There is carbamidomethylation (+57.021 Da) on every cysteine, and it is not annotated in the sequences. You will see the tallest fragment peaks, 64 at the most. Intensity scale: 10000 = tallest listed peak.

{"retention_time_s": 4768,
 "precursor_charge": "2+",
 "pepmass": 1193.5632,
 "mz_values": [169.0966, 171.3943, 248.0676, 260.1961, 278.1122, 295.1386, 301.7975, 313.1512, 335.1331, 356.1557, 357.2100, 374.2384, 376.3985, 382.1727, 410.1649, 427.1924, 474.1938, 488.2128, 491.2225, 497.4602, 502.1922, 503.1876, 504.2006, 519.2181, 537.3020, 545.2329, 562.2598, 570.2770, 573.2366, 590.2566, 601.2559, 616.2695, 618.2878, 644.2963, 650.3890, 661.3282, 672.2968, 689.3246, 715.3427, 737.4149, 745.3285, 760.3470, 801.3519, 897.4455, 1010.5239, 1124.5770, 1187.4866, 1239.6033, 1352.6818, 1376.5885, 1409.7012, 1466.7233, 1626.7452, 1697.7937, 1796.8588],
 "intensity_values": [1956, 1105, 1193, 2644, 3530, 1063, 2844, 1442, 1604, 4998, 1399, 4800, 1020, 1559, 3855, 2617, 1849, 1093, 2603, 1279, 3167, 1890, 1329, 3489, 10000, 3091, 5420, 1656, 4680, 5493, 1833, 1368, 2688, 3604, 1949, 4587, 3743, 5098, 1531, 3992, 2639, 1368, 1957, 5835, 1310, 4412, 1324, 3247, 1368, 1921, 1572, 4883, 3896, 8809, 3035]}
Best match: APSGNYVACGGLDNICSIYNLK
Chance of being right: 99%
Alternatives: none
Mods: only the fixed ones | Explained intensity: 76% | Bond coverage: 18 of 21 | Measured neutral mass: 2385.112 Da | Stretches of unproven order: A1-P2, S3-G4, L21-K22
Annotated peaks: b2+ (169.10); int. CS (248.07); y2+ (260.20); int. NY (278.11); b4-H2O+ (295.14); b4+ (313.15); int. GNY (335.13); int. PSGN (356.16); y3-NH3+ (357.21); y3+ (374.24); b5-NH3+ (410.16); b5+ (427.19); int. DNIC (503.19); int. PSGNY (519.22); y4+ (537.30); a6+ (562.26); b6-NH3+ (573.24); b6+ (590.26); int. PSGNYV (618.29); y5+ (650.39); a7+ (661.33); b7-NH3+ (672.30); b7+ (689.32); y6+ (737.41); y7+ (897.45); y8+ (1010.52); y9+ (1124.58); y10+ (1239.60); y11+ (1352.68); b14+ (1376.59); y12+ (1409.70); y13+ (1466.72); y14+ (1626.75); y15+ (1697.79); y16+ (1796.86)

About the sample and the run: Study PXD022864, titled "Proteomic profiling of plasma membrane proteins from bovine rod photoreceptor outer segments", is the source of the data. The study's record names Bos taurus and Mus musculus. Sample conditions: material: retina serial section; section number: 2. Protease used: trypsin. Fragment spectra were generated by HCD and measured on Q Exactive HF.